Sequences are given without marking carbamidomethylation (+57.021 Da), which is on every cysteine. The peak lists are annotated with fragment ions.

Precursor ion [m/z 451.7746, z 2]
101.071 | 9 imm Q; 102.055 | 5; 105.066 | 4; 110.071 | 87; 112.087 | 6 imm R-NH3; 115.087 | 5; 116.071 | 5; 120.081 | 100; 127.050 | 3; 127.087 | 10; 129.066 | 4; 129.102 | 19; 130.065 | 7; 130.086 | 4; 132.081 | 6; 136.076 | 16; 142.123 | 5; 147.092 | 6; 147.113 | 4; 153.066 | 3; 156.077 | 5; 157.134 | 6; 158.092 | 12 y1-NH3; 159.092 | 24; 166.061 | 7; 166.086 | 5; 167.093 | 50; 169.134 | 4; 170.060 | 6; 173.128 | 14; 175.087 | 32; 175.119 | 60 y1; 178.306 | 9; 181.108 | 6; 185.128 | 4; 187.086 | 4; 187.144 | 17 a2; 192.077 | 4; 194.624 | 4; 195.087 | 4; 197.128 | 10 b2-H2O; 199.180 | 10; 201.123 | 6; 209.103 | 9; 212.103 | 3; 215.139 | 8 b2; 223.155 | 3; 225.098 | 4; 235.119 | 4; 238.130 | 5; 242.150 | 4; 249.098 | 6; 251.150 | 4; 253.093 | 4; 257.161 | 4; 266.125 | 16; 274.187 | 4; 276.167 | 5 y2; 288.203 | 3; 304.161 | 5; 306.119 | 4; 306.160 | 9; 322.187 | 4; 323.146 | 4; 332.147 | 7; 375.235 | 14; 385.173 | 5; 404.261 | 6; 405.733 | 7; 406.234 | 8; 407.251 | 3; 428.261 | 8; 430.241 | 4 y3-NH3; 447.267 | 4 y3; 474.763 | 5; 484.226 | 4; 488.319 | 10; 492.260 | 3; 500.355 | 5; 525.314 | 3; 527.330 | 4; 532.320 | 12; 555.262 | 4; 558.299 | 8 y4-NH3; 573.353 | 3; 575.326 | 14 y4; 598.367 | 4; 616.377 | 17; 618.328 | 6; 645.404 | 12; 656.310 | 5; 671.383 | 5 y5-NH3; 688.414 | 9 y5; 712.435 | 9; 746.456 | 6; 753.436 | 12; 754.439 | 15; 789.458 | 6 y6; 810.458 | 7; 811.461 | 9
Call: LTIQK[Carbamyl]TR, 90%
Mods: carbamylation on K5; Elemental formula: C38H71N13O12; Monoisotopic mass: 901.5345 Da; Cleavages seen: 6 of 6; Observed mass: 901.535 Da; Order not shown by the fragments: none

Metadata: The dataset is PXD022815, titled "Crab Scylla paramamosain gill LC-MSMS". Derived from Scylla paramamosain. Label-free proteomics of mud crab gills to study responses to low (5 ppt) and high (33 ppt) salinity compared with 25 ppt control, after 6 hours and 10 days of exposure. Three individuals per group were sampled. Gill proteins extracted with 8 M urea and sonication, cleaned up, separated by SDS-PAGE in five fractions, in-gel trypsin digestion, fractions pooled; C18 nanoLC with 194 min gradient on Orbitrap Fusion Lumos, DDA HCD; MaxQuant LFQ. The protease here was trypsin. How were the spectra acquired? On Orbitrap Fusion Lumos, using HCD.